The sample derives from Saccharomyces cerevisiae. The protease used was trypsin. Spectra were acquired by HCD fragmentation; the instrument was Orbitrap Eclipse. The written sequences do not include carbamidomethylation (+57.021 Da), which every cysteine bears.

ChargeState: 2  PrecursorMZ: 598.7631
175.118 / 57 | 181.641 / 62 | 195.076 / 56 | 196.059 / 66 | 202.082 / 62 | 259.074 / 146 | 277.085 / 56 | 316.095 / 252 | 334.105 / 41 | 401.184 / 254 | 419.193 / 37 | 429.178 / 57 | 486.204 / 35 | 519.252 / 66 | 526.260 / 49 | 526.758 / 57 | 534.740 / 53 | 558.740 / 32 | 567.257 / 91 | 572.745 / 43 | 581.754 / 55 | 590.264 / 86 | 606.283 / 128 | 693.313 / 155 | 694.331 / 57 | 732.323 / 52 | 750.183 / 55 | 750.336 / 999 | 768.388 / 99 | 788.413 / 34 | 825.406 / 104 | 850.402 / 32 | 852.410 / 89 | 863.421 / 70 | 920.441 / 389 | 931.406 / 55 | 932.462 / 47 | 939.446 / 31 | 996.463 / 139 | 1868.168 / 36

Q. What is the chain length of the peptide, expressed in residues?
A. Its length is 11 residues.

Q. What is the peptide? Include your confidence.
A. EM(+15.99)GIGSSSQER - 99%

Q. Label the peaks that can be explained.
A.
* 175.12 = y1+
* 519.25 = y4+
* 606.28 = y5+
* 693.31 = y6+
* 750.34 = y7+
* 863.42 = y8+
* 920.44 = y9+
* 277.09 = b2+
* 334.11 = b3+
* 732.32 = y7-H2O+
* 259.07 = b2-H2O+
* 316.10 = b3-H2O+
* 429.18 = b4-H2O+
* 486.20 = b5-H2O+

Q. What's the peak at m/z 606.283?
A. m/z 606.283 = y5+; the last 5 residues (SSQER), charge 1+.

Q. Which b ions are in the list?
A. b2 and b3.

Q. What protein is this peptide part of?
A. Manganese transporter SMF2 (SMF2, P38778), residues 491 to 501.

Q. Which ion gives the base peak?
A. The identity of the m/z 750.336 peak is y7+: the last 7 residues (GSSSQER), charge 1+.